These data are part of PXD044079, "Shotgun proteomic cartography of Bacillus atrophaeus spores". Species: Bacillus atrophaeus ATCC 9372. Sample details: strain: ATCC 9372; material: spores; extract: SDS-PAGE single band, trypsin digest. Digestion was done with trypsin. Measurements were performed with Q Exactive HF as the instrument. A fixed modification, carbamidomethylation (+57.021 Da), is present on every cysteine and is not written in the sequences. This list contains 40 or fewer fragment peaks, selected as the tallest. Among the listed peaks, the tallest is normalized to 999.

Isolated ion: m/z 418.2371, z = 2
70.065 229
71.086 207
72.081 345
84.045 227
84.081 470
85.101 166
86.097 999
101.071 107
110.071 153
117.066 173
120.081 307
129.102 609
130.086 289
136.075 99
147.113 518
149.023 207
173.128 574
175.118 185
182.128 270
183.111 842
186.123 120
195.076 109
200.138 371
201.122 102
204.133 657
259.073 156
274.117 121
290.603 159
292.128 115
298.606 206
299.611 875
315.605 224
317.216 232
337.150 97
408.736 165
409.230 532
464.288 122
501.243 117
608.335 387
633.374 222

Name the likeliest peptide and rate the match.
QVGSFLGK
Confidence in the match: 99%
Lower-ranked matches: -

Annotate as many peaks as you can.
imm. V 72.081 | imm. Q-NH3 84.045 | imm. K-NH3 84.081 | imm. L/I 86.097 | a1 101.071 | imm. F 120.081 | y1-H2O 129.102 | y1-NH3 130.086 | y1 147.113 | y2-H2O 186.123 | a2 200.138 | y2 204.133 | int(GSF-H2O) 274.117 | int(GSF) 292.128 | y3 317.216 | precursor-H2O²⁺ 409.230 | y4 464.288 | b5-H2O 501.243 | y6 608.335

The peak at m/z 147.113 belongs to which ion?
It is y1 at m/z 147.113: the last residue (K), charge 1+.

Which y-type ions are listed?
y1, y2, y3, y4 and y6.

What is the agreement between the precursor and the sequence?
m/z (calc) = 418.2373; error = -0.4 ppm.

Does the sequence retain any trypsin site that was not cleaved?
Zero missed sites.